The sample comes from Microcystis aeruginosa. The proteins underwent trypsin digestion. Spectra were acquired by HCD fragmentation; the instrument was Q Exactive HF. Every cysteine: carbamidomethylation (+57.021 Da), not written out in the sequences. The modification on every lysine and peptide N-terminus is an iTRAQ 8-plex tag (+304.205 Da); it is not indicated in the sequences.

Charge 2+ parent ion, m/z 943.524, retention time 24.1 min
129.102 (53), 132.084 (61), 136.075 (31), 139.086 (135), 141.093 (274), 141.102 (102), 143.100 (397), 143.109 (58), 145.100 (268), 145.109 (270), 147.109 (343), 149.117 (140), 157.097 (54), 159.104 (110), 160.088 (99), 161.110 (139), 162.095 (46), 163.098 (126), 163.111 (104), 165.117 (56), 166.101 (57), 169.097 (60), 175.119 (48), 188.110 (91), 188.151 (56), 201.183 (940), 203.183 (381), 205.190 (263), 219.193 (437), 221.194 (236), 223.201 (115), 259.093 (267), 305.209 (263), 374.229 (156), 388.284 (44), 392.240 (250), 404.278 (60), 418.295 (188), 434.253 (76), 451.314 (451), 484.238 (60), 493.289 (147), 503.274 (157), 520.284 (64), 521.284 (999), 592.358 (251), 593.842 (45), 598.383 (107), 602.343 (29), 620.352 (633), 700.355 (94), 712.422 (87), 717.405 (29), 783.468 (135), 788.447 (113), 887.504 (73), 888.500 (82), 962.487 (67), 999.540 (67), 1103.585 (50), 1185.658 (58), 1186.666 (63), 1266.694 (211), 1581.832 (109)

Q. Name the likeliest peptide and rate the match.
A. {"SEVPAVTDANFK": "very strong"}

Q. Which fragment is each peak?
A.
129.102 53 none
132.084 61 none
136.075 31 none
139.086 135 none
141.093 274 none
141.102 102 none
143.100 397 none
143.109 58 none
145.100 268 none
145.109 270 none
147.109 343 none
149.117 140 none
157.097 54 none
159.104 110 none
160.088 99 none
161.110 139 none
162.095 46 none
163.098 126 none
163.111 104 none
165.117 56 none
166.101 57 none
169.097 60 none
175.119 48 none
188.110 91 none
188.151 56 none
201.183 940 none
203.183 381 none
205.190 263 none
219.193 437 none
221.194 236 none
223.201 115 none
259.093 267 none
305.209 263 tag ion
374.229 156 none
388.284 44 none
392.240 250 b1
404.278 60 none
418.295 188 none
434.253 76 none
451.314 451 y1
484.238 60 internal PAVTD
493.289 147 a2
503.274 157 b2-H2O
520.284 64 none
521.284 999 b2
592.358 251 a3
593.842 45 none
598.383 107 y2
602.343 29 b3-H2O
620.352 633 b3
700.355 94 none
712.422 87 y3
717.405 29 b4
783.468 135 y4
788.447 113 b5
887.504 73 b6
888.500 82 b6 isotope
962.487 67 none
999.540 67 y6
1103.585 50 b8
1185.658 58 none
1186.666 63 none
1266.694 211 y9
1581.832 109 none

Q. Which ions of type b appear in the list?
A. b1, b2, b3, b4, b5, b6 and b8.

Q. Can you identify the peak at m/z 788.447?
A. Peak at m/z 788.447, assigned b5: the first 5 residues (SEVPA), charge 1+.

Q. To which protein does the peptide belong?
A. Thioredoxin (trxA, B0JMT7), residues 2 to 13.